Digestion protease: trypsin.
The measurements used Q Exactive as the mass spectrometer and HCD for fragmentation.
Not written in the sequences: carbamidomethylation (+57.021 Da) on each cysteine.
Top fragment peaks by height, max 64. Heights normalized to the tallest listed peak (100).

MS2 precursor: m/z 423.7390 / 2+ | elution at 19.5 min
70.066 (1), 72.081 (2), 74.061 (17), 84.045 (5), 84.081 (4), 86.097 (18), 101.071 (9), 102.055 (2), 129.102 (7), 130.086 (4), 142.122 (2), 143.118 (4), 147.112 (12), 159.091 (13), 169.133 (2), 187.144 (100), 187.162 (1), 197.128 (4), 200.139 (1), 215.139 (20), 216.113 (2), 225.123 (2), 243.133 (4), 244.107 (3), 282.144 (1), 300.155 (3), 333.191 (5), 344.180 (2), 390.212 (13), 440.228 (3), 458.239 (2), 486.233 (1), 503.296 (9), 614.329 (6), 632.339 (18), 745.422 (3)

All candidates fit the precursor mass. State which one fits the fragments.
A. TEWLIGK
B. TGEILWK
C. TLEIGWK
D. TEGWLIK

The answer is TLEIGWK, option C.

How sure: firm, 99%
Assigned peaks:
74.061,a1
84.045,E-H2O immonium
84.081,K-NH3 immonium
86.097,L/I immonium
102.055,E immonium
129.102,y1-H2O
130.086,y1-NH3
147.112,y1
159.091,W immonium
187.144,a2
197.128,b2-H2O
215.139,b2
216.113,internal GW-CO
225.123,internal LE-H2O
243.133,internal LE
244.107,internal GW
282.144,internal EIG-H2O
300.155,internal EIG
333.191,y2
344.180,b3
390.212,y3
486.233,internal EIGW
503.296,y4
614.329,y5-H2O
632.339,y5
745.422,y6